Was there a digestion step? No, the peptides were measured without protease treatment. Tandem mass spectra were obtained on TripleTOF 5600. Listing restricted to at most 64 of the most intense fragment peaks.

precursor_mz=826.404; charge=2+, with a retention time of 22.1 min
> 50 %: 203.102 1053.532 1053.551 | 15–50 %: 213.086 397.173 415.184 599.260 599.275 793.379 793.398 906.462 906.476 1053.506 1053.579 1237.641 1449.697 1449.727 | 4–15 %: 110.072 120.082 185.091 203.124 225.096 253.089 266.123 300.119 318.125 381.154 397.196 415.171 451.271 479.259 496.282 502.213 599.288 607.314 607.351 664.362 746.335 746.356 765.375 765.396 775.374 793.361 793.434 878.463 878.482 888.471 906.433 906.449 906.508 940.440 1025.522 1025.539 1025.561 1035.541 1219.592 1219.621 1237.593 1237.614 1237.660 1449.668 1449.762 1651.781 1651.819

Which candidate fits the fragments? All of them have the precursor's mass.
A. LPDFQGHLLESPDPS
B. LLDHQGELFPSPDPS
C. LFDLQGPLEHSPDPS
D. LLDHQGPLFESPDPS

Candidate B: LLDHQGELFPSPDPS. Matching b and y ions: 6 for A, 14 for B, 6 for C and 8 for D.

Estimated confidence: very high, 99%
Annotated peaks: 203.102: y(2); 318.125: y(3); 415.184: y(4); 502.213: y(5); 599.260: y(6); 746.335: y(7); 479.259: b(4); 607.314: b(5); 793.379: b(7); 397.196: b(7)++; 906.462: b(8); 1053.532: b(9); 1237.614: b(11); 1449.697: b(13); 185.091: y(2)-H2O; 300.119: y(3)-H2O; 397.173: y(4)-H2O; 775.374: b(7)-H2O; 1219.621: b(11)-H2O; 878.463: a(8); 1025.539: a(9); 1651.781: parent; 213.086: int(PD); 266.123: int(HQ); 110.072: immonium H; 120.082: immonium F